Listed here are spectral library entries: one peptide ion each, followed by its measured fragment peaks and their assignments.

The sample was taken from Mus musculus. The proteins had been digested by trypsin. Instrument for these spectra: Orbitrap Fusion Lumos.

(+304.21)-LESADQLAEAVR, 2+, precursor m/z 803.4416
```text
110.071 : 23
120.081 : 10
136.075 : 21
155.082 : 5
158.092 : 6 y(1)-NH3
173.149 : 5
175.119 : 27 y(1)
181.579 : 5
230.170 : 27
232.177 : 5
233.128 : 5
235.119 : 8
269.124 : 5
305.214 : 30 whole tag
323.225 : 24
345.224 : 11 y(3)
376.251 : 5
388.288 : 6
390.304 : 5 a(1)
404.283 : 6
406.262 : 8
418.299 : 18 b(1)
420.241 : 5
451.320 : 23
547.340 : 8 b(2)
548.374 : 6
688.431 : 6
695.389 : 8
769.427 : 6 y(7)-NH3
786.447 : 14 y(7)
787.450 : 21
820.437 : 9 b(5)
948.495 : 7 b(6)
1059.541 : 12 y(10)
1189.582 : 7
1414.781 : 6
1432.728 : 18
1446.743 : 10
1449.751 : 100
1691.883 : 12
```
Conf.: 99%